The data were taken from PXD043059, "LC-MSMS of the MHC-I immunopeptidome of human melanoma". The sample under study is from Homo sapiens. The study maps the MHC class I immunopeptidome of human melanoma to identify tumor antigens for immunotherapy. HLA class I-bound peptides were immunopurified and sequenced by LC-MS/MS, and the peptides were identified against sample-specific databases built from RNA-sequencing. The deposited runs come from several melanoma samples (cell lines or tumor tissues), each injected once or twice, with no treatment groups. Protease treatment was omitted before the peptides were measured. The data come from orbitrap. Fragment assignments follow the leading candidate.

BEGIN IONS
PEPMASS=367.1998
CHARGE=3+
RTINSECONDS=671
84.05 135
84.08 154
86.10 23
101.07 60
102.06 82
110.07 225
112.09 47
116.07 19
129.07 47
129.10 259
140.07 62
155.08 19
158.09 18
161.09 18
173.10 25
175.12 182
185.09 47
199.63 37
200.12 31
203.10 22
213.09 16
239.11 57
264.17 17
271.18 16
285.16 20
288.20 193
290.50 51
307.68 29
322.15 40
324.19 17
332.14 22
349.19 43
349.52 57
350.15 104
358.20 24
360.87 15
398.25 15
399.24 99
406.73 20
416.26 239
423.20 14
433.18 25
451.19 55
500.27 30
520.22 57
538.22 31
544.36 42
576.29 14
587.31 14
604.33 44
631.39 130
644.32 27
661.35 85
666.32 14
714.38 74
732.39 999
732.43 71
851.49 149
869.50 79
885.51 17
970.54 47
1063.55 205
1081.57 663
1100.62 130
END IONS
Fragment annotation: 175.12 y_1, 288.20 y_2, 416.26 y_3, 544.36 y_4, 631.39 y_5, 732.43 y_6, 869.50 y_7, 290.50 y_7 3+, 970.54 y_8, 324.19 y_8 3+, 158.09 y_1-NH3, 271.18 y_2-NH3, 398.25 y_3-H2O, 399.24 y_3-NH3, 200.12 y_3-NH3 2+, 264.17 y_4-NH3 2+, 307.68 y_5-NH3 2+, 851.49 y_7-H2O, 213.09 b_2-H2O, 350.15 b_3-H2O, 451.19 b_4-H2O, 538.22 b_5-H2O, 666.32 b_6-H2O, 102.06 a_1, 203.10 a_2, 84.05 imm(E-H2O), 84.08 imm(K-NH3), 86.10 imm(L/I), 101.07 imm(Q), 110.07 imm(H), 112.09 imm(R-NH3)
Hits:
* ETHTSKQLR (0.99)
Mods: none
Elemental formula: C45H78N16O16
Precursor error: -0.5 ppm
Intensity explained: 43%
Bonds covered: 8 of 8
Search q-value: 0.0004
Source protein: HEAT repeat-containing protein 1 (HEATR1, Q9H583)
Residues: 1503-1511
Organism: Homo sapiens
Measured neutral mass: 1098.578 Da